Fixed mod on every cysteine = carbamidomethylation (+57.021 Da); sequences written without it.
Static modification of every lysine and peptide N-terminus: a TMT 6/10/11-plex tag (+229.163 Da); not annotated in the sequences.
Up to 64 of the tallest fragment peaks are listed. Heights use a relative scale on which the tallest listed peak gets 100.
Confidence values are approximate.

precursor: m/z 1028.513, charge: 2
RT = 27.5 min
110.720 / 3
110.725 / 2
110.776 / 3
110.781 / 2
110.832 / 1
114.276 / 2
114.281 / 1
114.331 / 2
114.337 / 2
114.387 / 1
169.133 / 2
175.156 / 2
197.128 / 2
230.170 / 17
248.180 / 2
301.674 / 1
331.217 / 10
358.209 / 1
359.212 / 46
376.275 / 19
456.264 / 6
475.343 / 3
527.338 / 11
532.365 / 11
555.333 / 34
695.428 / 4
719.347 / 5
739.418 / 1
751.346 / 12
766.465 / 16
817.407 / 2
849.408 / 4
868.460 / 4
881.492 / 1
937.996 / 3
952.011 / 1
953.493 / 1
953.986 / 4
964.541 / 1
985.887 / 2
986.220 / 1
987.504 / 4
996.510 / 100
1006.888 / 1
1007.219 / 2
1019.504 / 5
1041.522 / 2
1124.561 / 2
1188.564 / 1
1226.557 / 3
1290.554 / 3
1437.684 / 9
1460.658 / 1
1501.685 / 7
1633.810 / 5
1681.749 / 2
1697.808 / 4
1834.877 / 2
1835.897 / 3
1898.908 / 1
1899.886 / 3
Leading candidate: EPVPSEM[Oxidation]CDAYGVK (very high, 99%)
Elemental formula: C83[13C]8H144N18[15N]2O29S2
Calculated mass: 2055.0059 Da
Explained intensity: 86%
Cleavages seen: 12 of 13
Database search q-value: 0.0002
Protein match: Malate dehydrogenase (DQK91_21620, A0A6P1ZBZ7)
Protein positions: 354-367
Taxon: Oceanidesulfovibrio marinus
Neutral mass: 2055.011 Da
Order taken from the database: P4-S5
Peaks accounted for: y1 376.275; y2 475.343; y3 532.365; y4 695.428; y5 766.465; y6 881.492; y7 1041.522; y8 1188.564; y11 1501.685; y11^2 751.346; y13 1697.808; y13^2 849.408; b1 359.212; b2 456.264; b3 555.333; b5 739.418; b6 868.460; b9 1290.554; y8-CH4SO 1124.561; y11-CH4SO 1437.684; y11-CH4SO^2 719.347; y13-CH4SO 1633.810; y13-CH4SO^2 817.407; b9-CH4SO 1226.557; b11-CH4SO 1460.658; a1 331.217; a3 527.338; precursor-CH4SO^2 996.510; precursor-H2O^2 1019.504; internal PV-CO 169.133; internal PV 197.128; cleaved tag 230.170

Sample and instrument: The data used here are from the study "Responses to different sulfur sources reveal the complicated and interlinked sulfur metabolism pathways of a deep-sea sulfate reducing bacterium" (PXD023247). The sample analysed here came from Oceanidesulfovibrio marinus. Experimental condition: run type: fraction series; strain: CS1; material: cells. Protease used: trypsin. Setup: Q Exactive Plus, HCD.